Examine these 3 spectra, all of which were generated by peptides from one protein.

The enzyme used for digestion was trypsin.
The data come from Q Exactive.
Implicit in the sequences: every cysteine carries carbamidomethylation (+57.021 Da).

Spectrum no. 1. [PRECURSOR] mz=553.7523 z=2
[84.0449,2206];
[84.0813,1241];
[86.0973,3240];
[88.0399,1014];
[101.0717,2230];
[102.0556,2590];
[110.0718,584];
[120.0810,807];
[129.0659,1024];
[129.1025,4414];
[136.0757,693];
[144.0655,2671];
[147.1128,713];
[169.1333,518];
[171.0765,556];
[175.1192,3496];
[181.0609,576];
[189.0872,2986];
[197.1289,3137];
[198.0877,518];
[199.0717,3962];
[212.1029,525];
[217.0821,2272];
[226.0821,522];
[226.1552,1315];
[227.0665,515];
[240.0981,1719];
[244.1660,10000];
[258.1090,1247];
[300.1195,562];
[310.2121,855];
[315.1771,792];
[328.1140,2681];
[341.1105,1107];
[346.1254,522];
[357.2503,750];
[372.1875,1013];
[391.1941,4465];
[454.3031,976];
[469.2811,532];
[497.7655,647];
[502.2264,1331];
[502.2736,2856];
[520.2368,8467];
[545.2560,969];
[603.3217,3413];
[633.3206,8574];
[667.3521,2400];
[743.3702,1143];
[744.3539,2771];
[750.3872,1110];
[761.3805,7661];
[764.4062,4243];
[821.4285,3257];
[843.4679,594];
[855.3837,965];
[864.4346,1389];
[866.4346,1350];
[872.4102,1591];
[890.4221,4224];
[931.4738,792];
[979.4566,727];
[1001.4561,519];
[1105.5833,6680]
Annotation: 84.04 immonium E-18, 86.10 immonium L/I, 88.04 a1, 101.07 immonium Q, 102.06 immonium E, 175.12 y1, 189.09 a2, 199.07 b2-18, 217.08 b2, 240.10 int(EQ-18), 258.11 int(EQ), 328.11 b3-18, 346.13 b3, 372.19 y6-18^2, 391.19 y3, 502.23 y4-18, 520.24 y4, 633.32 y5, 743.37 y6-18, 744.35 y6-17, 761.38 y6, 872.41 y7-18, 890.42 y7
Suggested sequence: DTEQIESER, probability 0.99
Further peaks fit a co-eluting peptide: QDNFTGAQAR (2+), giving 502.27 y5, 603.32 y6, 750.39 y7, 864.43 y8, 979.46 y9

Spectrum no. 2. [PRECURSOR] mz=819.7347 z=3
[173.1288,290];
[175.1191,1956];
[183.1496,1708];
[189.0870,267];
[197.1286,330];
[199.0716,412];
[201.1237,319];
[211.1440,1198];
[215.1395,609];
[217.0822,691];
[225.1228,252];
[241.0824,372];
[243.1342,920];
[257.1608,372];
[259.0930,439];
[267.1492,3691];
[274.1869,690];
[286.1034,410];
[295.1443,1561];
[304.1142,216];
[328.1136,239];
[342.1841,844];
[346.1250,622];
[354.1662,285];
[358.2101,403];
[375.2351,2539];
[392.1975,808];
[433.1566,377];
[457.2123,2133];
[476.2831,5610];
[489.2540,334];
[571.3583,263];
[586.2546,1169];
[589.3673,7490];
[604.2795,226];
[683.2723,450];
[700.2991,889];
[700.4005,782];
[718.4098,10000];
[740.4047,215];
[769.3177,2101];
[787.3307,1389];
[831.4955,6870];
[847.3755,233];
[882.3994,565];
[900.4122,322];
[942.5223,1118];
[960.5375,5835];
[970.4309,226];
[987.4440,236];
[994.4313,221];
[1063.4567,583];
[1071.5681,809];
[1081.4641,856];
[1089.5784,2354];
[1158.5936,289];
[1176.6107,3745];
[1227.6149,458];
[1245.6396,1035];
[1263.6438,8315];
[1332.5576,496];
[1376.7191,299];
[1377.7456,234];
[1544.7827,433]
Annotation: 173.13 int(SL-28), 175.12 y1, 183.15 int(PI-28), 189.09 int(SE-28), 197.13 int(LT-18), 199.07 int(SE-18), 201.12 int(SL), 211.14 int(PI), 215.14 int(LT), 217.08 int(SE), 225.12 int(EL-18), 241.08 int(EE-18), 243.13 int(EL), 257.16 y2-17, 259.09 int(EE), 267.15 a2, 274.19 y2, 286.10 int(SSE-18), 295.14 b2, 304.11 int(SSE), 328.11 int(SEE-18), 342.18 int(PIM), 346.13 int(SEE), 358.21 y3-17, 375.24 y3, 392.20 b3, 433.16 int(SSEE), 457.21 int(PIMD), 476.28 y4, 489.25 int(FPIM), 571.36 y5-18, 586.25 int(PIMDE), 589.37 y5, 700.30 int(PIMDEN), 700.40 y6-18, 718.41 y6, 831.50 y7, 942.52 y8-18, 960.54 y8, 994.43 b8, 1063.46 b9-18, 1071.57 y9-18, 1081.46 b9, 1089.58 y9, 1158.59 y10-18, 1176.61 y10, 1245.64 y11-18, 1263.64 y11, 1376.72 y12
Suggested sequence: FFPIMDENSLSSEELELTTVR, probability 0.99

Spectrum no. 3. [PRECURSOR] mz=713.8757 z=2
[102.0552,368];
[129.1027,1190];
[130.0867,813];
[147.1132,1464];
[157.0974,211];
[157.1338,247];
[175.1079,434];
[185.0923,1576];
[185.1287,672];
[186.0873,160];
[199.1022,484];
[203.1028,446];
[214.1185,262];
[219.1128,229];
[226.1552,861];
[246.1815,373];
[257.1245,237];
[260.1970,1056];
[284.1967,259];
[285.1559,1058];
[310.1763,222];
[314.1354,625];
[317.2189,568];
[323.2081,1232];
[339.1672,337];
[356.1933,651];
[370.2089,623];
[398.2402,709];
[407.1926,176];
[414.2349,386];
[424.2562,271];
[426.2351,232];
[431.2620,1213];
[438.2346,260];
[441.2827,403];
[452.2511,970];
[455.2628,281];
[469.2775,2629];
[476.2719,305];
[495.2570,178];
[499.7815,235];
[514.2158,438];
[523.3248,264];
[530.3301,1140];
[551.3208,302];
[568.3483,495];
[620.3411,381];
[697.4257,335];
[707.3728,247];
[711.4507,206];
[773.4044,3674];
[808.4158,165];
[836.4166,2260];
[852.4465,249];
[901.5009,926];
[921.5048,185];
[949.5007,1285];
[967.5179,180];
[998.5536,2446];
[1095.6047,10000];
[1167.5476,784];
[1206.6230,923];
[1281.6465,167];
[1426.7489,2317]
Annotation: 102.06 immonium E, 129.10 y1-18, 130.09 y1-17, 147.11 y1, 175.11 a2, 185.09 b2-18, 203.10 b2, 226.16 int(PK), 260.20 y2, 314.14 b3-18, 323.21 int(PPK), 426.24 int(KPAE), 452.25 int(EPPK), 476.27 y4, 499.78 y9^2, 514.22 int(PAESE), 620.34 int(PPKPAE), 773.40 y7, 901.50 y8, 998.55 y9, 1095.60 y10, 1167.55 b11, 1426.75 precursor
Suggested sequence: TTEPPKPAESEIK, probability 0.99

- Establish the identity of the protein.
  Hsp70 family protein (FUT82_10925, A0A0B7GT10, Treponema phagedenis).

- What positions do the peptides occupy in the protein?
  FFPIMDENSLSSEELELTTVR (14-34), DTEQIESER (216-224), TTEPPKPAESEIK (229-241).

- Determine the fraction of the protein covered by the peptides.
  43 out of 361 residues (12%).